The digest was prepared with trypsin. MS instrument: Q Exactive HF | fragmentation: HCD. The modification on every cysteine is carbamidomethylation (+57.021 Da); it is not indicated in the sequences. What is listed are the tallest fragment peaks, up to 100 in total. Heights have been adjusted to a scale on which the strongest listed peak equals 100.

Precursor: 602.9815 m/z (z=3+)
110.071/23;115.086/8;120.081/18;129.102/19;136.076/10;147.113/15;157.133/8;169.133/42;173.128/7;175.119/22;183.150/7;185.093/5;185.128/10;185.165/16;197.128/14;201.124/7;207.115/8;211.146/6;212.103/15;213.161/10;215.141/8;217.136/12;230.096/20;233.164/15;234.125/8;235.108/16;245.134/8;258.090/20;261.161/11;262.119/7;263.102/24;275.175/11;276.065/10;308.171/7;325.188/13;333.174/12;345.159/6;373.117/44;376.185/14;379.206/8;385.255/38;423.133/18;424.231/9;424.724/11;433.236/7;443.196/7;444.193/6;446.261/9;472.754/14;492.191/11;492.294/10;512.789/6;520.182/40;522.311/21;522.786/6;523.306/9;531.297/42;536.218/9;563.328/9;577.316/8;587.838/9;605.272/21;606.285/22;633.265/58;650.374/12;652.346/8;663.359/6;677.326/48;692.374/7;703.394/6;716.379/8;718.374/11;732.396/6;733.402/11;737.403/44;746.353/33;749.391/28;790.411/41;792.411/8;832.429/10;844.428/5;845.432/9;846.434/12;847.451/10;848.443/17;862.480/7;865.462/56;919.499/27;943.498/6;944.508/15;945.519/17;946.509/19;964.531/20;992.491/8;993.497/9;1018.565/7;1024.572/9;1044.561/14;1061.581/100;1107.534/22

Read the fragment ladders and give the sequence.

From precursor m/z 602.9815 and charge 3+, the neutral mass comes to 1805.923 Da.

y series, reading in from the C-terminus, initial value water plus a proton (19.018):
y1 175.119: +156.101 = R
y3 385.255: +210.136 = a mass that would fit L/I + P
y4 522.311: +137.056 = H
y5 650.374: +128.063 = Q
y6 737.403: +87.029 = S
y7 865.462: +128.059 = Q
y8 964.531: +99.069 = V
y9 1061.581: +97.050 = P
Final y -> MH+: 745.35 = an unassigned stretch

With a proton (1.007) as the starting point, the b ladder from the N-terminus reads:
b2 258.090: +257.083 = a mass that would fit C(+57.02) + P, or E + Q
b3 373.117: +115.027 = D
b4 520.182: +147.065 = F
b5 633.265: +113.083 = L/I
b6 746.353: +113.088 = L/I

Together the steps give <gap 257.083>DFLLPVQSQH<gap 210.136>R, with each open stretch written as its mass. Read L as L or I.

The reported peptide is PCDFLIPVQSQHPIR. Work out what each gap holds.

257.083: PC[Carbamidomethyl], 257.083 by calculation
210.136: PI, 210.137 by calculation
Peptide mass: 1805.925 Da (calculated).

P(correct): 99%
Matched peaks: 175.119 -> y1 +R, 385.255 -> y3 +PI, 522.311 -> y4 +H, 650.374 -> y5 +Q, 737.403 -> y6 +S, 865.462 -> y7 +Q, 433.236 -> y7++, 964.531 -> y8 +V, 1061.581 -> y9 +P, 531.297 -> y9++, 587.838 -> y10++ +I, 258.090 -> b2 +PC, 373.117 -> b3 +D, 520.182 -> b4 +F, 633.265 -> b5 +L, 746.353 -> b6 +I, 847.451 -> y7-H2O, 848.443 -> y7-NH3, 424.231 -> y7-H2O++, 424.724 -> y7-NH3++, 1044.561 -> y9-NH3, 522.786 -> y9-NH3++, 846.434 -> y14-H2O++, 230.096 -> a2, 492.191 -> a4, 605.272 -> a5, 169.133 -> internal PV-CO, 183.150 -> internal IP-CO, 197.128 -> internal PV, 211.146 -> internal IP, 233.164 -> internal FL-CO, 235.108 -> internal DF-CO, 261.161 -> internal FL, 263.102 -> internal DF, 276.065 -> internal CD, 325.188 -> internal PVQ, 376.185 -> internal DFL, 423.133 -> internal CDF, 536.218 -> internal CDFL, 110.071 -> Imm-H, 120.081 -> Imm-F